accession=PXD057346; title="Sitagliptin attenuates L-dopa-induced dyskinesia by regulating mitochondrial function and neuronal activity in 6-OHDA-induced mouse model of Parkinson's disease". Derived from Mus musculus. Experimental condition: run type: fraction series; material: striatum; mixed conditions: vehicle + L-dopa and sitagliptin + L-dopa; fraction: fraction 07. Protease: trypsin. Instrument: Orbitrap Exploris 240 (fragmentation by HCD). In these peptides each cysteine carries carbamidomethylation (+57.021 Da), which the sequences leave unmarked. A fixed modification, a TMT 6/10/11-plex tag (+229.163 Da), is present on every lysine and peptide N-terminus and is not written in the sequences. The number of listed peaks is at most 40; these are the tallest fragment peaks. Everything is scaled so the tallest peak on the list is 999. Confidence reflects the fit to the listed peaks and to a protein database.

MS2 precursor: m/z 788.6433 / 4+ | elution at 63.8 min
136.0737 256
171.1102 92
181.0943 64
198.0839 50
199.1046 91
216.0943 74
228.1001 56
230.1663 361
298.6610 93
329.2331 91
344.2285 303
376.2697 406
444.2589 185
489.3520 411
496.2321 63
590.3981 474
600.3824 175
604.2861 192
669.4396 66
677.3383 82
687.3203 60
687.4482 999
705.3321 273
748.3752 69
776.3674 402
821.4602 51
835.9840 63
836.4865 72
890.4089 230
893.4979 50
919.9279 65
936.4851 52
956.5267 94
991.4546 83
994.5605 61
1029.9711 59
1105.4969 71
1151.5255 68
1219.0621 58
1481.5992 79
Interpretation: VDCTANTNTCN[+0.9840]KYGVSGYPTLK
ID confidence: 98%
Alternatives: none in contention
Elemental formula: C127[13C]12H222N31[15N]3O44S2
Calculated monoisotopic mass: 3150.5934 Da
Bonds covered: 18 of 21
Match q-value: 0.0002
Protein match: Protein disulfide-isomerase A3 (Pdia3, P27773)
Organism: Mus musculus
Observed mass: 3150.544 Da
Order not shown by the fragments: T9-C10, Y13-G14, S16-G17
Assignments:
687.4482 y4+
590.3981 y3+
489.3520 y2+
376.2697 y1+
776.3674 b5+
230.1663 intact tag
344.2285 y4++
705.3321 b4+
136.0737 imm(Y)
890.4089 b6+
604.2861 b3+
444.2589 b2+
171.1102 internal-PT-CO
329.2331 b1+
199.1046 internal-PT
991.4546 b7+
677.3383 a4+
1481.5992 b11+
216.0943 internal-NT
836.4865 y11++ iso1
1105.4969 b8+
748.3752 a5+
1151.5255 b17++
669.4396 y4-H2O+
919.9279 b12++
181.0943 internal-PT-H2O
835.9840 y11++
994.5605 y7+
687.3203 b4-H2O+
1029.9711 b14++
893.4979 y12++
198.0839 internal-NT-H2O